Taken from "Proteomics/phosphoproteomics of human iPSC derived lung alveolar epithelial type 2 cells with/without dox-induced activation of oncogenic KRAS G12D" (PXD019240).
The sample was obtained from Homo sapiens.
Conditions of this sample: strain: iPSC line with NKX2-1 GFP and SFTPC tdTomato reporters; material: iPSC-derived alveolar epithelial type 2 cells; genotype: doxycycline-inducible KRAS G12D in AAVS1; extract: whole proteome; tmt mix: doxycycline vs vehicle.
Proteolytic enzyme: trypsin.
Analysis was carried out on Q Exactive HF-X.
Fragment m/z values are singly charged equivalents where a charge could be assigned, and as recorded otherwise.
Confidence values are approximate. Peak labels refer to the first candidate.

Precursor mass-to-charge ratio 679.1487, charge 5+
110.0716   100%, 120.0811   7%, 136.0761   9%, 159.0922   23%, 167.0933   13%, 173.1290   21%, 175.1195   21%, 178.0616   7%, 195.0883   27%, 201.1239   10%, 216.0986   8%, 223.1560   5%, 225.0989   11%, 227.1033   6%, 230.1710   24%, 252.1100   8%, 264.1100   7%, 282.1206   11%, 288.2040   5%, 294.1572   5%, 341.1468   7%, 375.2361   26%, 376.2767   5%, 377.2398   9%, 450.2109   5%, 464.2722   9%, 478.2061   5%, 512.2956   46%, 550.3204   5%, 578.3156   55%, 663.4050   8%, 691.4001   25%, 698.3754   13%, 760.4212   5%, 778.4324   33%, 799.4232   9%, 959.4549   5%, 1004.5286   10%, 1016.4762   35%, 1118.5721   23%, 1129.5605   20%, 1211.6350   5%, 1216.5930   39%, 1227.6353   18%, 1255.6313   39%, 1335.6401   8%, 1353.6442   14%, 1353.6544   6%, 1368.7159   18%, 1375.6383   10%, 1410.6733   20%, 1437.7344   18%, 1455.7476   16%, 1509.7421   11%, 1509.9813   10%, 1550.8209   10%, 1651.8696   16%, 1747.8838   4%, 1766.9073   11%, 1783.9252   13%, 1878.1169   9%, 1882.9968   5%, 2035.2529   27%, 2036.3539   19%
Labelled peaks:
175.1195: y1
288.2040: y2
375.2361: y3
512.2956: y4
698.3754: y5
799.4232: y6
959.4549: y7
1016.4762: y8
1129.5605: y9
1216.5930: y10
1353.6442: y11
1410.6733: y12
1509.7421: y13
377.2398: b1
464.2722: b2
578.3156: b3
691.4001: b4
778.4324: b5
1004.5286: b7
1118.5721: b8
1255.6313: b9
1368.7159: b10
1455.7476: b11
1783.9252: b14
1882.9968: b15
1335.6401: y11-H2O
760.4212: b5-H2O
1437.7344: b11-H2O
1550.8209: b12-H2O
1651.8696: b13-H2O
1766.9073: b14-NH3
550.3204: a3
663.4050: a4
1227.6353: a9
167.0933: internal GH-CO
173.1290: internal IS-CO
195.0883: internal GH
201.1239: internal IS
216.0986: internal TN
225.0989: internal HS
227.1033: internal PE
252.1100: internal NH
264.1100: internal GHS-H2O
282.1206: internal GHS
294.1572: internal VGH
341.1468: internal PEN
478.2061: internal PENH
110.0716: imm H
120.0811: imm F
159.0922: imm W
230.1710: cleaved tag
Sequence: [+229.1629]-FSNISPENHISLTNVVGHSLGC[+57.0215]TWHSLR [0.99]
Modified residues: a TMT 6/10/11-plex tag on the N-terminus and carbamidomethylation on C22
Formula: C146[13C]4H232N43[15N]O44S
Precursor error: -0.7 ppm
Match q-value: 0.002
Organism: Homo sapiens
Precursor neutral mass: 3390.707 Da
Order taken from the database: P6-E7, L12-N14